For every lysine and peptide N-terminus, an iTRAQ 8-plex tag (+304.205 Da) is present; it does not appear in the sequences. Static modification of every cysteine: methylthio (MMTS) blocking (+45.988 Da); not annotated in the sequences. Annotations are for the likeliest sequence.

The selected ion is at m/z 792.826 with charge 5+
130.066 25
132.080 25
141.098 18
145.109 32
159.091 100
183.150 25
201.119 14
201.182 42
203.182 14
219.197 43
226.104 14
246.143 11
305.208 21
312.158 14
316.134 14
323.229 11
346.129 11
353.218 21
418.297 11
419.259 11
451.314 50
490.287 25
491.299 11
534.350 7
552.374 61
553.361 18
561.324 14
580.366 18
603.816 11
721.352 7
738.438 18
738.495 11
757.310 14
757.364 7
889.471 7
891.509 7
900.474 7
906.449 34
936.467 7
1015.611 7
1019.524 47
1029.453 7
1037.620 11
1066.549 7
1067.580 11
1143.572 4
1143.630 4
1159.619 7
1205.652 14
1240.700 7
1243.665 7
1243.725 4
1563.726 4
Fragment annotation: 451.314 -> y1 +K | 738.438 -> y3 +WT | 419.259 -> b1 +N | 490.287 -> b2 +A | 561.324 -> b3 +A | 906.449 -> b6 +TED | 1019.524 -> b7 +L | 534.350 -> y2-H2O | 1066.549 -> y6-H2O | 353.218 -> internal-PIAA | 159.091 -> imm. W | 305.208 -> cleaved tag
Call: NAATEDLWESLENASGKPIAAVMNTWTK
Match probability: 0.90
Alternative assignments: none in contention
PTMs: only the fixed ones | Chemical formula: C154[13C]21H279N44[15N]3O54S | Calculated mass: 3959.0867 Da | Bond coverage: 7 of 27 | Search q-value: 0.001 | Source protein: Puromycin-sensitive aminopeptidase (NPEPPS, P55786) | Species: Homo sapiens | Order not shown by the fragments: T4-D6, W8-T25, W26-T27

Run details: The biological material was derived from Homo sapiens. Conditions of this sample: strain: Calu-3; material: cells. Digest: trypsin. MS used: TripleTOF 5600.